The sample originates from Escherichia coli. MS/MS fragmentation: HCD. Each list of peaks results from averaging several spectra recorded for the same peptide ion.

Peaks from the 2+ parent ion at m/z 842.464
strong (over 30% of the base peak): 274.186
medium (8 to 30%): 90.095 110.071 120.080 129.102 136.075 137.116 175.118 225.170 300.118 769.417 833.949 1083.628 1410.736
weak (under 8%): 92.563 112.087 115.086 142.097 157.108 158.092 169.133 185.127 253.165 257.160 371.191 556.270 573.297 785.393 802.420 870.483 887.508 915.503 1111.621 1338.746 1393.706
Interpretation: RLLTTCNIPVPSDVR, 90%
Mods: none | Theoretical neutral mass: 1682.9138 Da | Intensity explained: 70% | Bonds covered: 5 of 14
Annotated peaks: {"imm R-NH3": 112.087, "y1-H2O": 157.108, "y1-NH3": 158.092, "y1": 175.118, "b2-NH3": 253.165, "y2-NH3": 257.160, "y2": 274.186, "PSD internal": 300.118, "y5-NH3": 556.270, "y5": 573.297, "y7": 769.417, "b7-NH3": 785.393, "b7": 802.420, "prec-NH3^2": 833.949, "a8": 887.508, "b8": 915.503, "a10": 1083.628, "b10": 1111.621, "b13-NH3": 1393.706, "b13": 1410.736}